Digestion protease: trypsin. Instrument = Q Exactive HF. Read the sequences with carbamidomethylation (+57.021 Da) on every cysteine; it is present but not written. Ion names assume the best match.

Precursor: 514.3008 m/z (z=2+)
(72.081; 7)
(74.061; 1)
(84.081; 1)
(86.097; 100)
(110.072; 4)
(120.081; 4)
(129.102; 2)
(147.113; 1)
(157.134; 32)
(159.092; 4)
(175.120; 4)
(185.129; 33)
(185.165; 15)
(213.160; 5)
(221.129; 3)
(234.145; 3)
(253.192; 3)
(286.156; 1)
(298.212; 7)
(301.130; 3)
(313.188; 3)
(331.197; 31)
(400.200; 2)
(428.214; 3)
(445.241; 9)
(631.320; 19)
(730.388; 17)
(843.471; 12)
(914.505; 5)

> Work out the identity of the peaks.
y1 +K (147.113), y2 +S (234.145), y3 +P (331.197), y4 +N (445.241), y5 +W (631.320), y6 +V (730.388), y7 +I (843.471), y8 +A (914.505), b2 +LA (185.129), b3 +I (298.212), y1-H2O (129.102), y3-H2O (313.188), y4-NH3 (428.214), a2 (157.134), int IV-CO (185.165), int IV (213.160), int VW (286.156), int WN (301.130), int VWN (400.200), V immonium (72.081), K-NH3 immonium (84.081), L/I immonium (86.097), W immonium (159.092)

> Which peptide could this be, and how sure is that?
LAIVWNPSK (99%)

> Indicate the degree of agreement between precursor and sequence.
Theory gives m/z 514.3004; the error is then +0.8 ppm.